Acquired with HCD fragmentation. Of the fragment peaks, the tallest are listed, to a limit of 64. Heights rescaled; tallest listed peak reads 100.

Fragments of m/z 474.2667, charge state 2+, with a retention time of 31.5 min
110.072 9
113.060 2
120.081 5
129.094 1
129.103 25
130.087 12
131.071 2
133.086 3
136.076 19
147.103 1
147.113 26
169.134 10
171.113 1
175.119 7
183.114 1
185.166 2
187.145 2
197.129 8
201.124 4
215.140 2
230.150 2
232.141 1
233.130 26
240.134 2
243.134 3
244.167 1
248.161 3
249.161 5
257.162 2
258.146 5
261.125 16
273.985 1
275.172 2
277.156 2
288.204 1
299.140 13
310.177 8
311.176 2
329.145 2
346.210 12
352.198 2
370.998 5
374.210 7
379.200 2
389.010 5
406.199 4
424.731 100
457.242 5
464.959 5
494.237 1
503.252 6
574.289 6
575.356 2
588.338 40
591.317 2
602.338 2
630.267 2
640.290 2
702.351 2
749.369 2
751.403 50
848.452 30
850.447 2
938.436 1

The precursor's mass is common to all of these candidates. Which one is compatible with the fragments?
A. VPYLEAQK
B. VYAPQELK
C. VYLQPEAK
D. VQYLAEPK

A. Ion matches (b and y): 8 for A, 3 for B, 3 for C and 4 for D.

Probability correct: 0.99
What each peak is:
- 424.731: y7²⁺
- 751.403: y6
- 588.338: y5
- 848.452: y7
- 233.130: internal PY-CO
- 147.113: y1
- 129.103: y1-H2O
- 136.076: Imm-Y
- 261.125: internal PY
- 130.087: y1-NH3
- 346.210: y3
- 169.134: a2
- 197.129: b2
- 374.210: internal PYL
- 503.252: internal PYLE
- 574.289: internal PYLEA
- 258.146: y2-NH3
- 457.242: y4-H2O
- 249.161: internal YL-CO
- 406.199: internal YLE
- 243.134: internal LE
- 277.156: internal YL
- 275.172: y2
- 702.351: internal PYLEAQ
- 329.145: internal EAQ
- 215.140: internal LE-CO
- 257.162: y2-H2O